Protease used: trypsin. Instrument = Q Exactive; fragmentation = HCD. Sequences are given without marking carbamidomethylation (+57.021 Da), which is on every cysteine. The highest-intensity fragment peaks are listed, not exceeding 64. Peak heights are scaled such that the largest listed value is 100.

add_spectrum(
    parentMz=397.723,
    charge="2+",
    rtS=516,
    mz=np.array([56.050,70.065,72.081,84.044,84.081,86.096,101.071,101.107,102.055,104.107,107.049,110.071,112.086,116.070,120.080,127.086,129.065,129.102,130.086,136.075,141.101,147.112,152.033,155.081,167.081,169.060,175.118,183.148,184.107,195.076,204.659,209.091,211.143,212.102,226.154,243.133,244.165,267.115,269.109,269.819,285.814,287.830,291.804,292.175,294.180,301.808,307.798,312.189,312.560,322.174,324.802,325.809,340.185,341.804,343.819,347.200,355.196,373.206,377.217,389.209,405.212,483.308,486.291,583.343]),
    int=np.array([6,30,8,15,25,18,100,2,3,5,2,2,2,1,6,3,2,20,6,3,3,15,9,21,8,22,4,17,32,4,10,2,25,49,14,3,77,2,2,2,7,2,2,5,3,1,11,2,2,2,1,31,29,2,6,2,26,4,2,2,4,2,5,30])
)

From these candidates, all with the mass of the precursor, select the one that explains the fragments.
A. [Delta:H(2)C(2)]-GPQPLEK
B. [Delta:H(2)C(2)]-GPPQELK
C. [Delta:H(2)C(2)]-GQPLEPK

C.

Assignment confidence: fairly confident
Ion assignments: [(56.050, "a1"), (70.065, "imm(P)"), (84.044, "b1"), (84.081, "imm(K-NH3)"), (86.096, "imm(L/I)"), (101.071, "imm(Q)"), (101.107, "imm(K)"), (102.055, "imm(E)"), (129.102, "y1-H2O"), (130.086, "y1-NH3"), (147.112, "y1"), (183.148, "internal PL-CO"), (184.107, "a2"), (195.076, "b2-NH3"), (211.143, "internal PL"), (212.102, "b2"), (226.154, "y2-H2O"), (243.133, "internal LE"), (244.165, "y2"), (292.175, "y5^2+"), (322.174, "internal PLE-H2O"), (340.185, "internal PLE"), (347.200, "y6-H2O^2+"), (355.196, "y3-H2O"), (373.206, "y3"), (389.209, "prec-NH3^2+"), (405.212, "b4-NH3"), (486.291, "y4"), (583.343, "y5")]